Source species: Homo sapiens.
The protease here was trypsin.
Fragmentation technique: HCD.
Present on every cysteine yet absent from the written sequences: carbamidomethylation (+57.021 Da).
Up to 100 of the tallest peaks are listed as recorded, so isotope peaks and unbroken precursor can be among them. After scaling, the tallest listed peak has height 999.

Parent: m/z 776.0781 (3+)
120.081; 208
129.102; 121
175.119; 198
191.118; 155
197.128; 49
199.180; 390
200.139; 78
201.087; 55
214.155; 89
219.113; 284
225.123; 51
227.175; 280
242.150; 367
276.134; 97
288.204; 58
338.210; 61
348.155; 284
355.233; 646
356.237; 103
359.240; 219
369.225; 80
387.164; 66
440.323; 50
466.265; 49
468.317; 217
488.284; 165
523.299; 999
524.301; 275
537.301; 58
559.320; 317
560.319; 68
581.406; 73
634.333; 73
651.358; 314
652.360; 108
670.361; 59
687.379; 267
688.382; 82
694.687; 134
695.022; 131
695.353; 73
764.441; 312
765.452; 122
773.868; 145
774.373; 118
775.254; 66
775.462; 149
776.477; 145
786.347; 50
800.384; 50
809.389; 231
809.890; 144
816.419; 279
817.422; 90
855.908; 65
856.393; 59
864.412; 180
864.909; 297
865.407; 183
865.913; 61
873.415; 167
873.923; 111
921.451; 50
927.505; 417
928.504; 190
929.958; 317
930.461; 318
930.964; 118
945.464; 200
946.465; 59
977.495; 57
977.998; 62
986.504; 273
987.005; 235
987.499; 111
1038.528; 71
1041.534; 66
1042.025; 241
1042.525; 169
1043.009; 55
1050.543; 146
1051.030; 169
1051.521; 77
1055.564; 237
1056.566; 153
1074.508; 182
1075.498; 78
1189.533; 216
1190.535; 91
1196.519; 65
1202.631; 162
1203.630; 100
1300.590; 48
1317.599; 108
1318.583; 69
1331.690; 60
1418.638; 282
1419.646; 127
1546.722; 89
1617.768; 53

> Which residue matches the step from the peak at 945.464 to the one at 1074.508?
The gap comes to 129.044. The residue that fits is glutamate (E), residue mass 129.043.

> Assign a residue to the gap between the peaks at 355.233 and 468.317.
The difference is 113.084, which corresponds to leucine or isoleucine (L/I), residue mass 113.084.

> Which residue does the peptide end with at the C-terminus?
Arginine (R).

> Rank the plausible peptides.
LLQLLQAKTQDEEEQAEALR
Est. probability: 0.99

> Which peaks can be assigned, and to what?
175.119: y_1; 199.180: a_2; 200.139: int(AK); 201.087: int(AE); 214.155: int(LQ-28); 227.175: b_2; 242.150: int(LQ); 288.204: y_2; 338.210: b_3-17; 355.233: b_3; 356.237: b_3 isotope; 359.240: y_3; 440.323: a_4; 468.317: b_4; 488.284: y_4; 559.320: y_5; 560.319: y_5 isotope; 581.406: b_5; 670.361: y_6-17; 687.379: y_6; 688.382: y_6 isotope; 773.868: y_13(2+); 774.373: y_13(2+) isotope; 800.384: y_14-18(2+); 809.389: y_14(2+); 809.890: y_14(2+) isotope; 816.419: y_7; 817.422: y_7 isotope; 864.412: y_15-18(2+); 864.909: y_15-17(2+); 865.407: y_15-17(2+) isotope; 865.913: y_15-17(2+) 2nd isotope; 873.415: y_15(2+); 873.923: y_15(2+) isotope; 929.958: y_16(2+); 930.461: y_16(2+) isotope; 930.964: y_16(2+) 2nd isotope; 945.464: y_8; 946.465: y_8 isotope; 977.495: y_17-18(2+); 977.998: y_17-18(2+) isotope; 986.504: y_17(2+); 987.005: y_17(2+) isotope; 987.499: y_17(2+) 2nd isotope; 1041.534: y_18-18(2+); 1042.025: y_18-17(2+); 1042.525: y_18-17(2+) isotope; 1050.543: y_18(2+); 1074.508: y_9; 1189.533: y_10; 1190.535: y_10 isotope; 1317.599: y_11; 1418.638: y_12; 1419.646: y_12 isotope; 1546.722: y_13; 1617.768: y_14

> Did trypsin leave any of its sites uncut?
1 skipped, after K8.

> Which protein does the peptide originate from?
DNA repair protein RAD51 homolog 4 (RAD51D, O75771), residues 146 to 165.

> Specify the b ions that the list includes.
b2, b3, b4 and b5.